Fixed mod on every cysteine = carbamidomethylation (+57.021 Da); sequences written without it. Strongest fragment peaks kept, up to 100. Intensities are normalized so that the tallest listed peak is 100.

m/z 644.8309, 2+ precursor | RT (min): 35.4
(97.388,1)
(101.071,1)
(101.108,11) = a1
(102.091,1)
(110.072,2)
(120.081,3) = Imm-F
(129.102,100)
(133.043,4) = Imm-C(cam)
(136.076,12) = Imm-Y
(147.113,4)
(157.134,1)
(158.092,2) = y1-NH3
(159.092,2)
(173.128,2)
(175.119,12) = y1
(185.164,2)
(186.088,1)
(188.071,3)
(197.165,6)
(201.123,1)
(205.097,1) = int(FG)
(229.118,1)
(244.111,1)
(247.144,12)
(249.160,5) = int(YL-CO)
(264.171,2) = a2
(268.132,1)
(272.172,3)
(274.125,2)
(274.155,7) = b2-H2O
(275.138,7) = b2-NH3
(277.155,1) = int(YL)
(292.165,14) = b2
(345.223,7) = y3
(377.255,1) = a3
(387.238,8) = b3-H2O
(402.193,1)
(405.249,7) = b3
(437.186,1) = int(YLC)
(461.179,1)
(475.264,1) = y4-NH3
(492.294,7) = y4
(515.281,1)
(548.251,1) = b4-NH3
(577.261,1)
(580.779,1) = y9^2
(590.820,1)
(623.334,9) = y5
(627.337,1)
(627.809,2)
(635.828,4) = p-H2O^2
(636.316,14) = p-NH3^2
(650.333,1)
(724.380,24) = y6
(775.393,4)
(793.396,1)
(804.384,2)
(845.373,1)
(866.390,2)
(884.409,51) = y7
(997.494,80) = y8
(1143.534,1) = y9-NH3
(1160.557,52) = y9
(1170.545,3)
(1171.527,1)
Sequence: KYLCTMFGLR
Estimated confidence: firm
Calculated mass: 1287.6468 Da; Precursor mass error: +0.4 ppm; Matched intensity: 67%; Bond coverage: 8 of 9; Protein: Large ribosomal subunit protein eL6 (NEZAVI_LOCUS12975, A0A9P0HM39)

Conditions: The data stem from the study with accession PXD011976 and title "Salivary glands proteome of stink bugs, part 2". Source species: Nezara viridula. Proteins were cut into peptides with trypsin. For these measurements the instrument was Q Exactive Plus.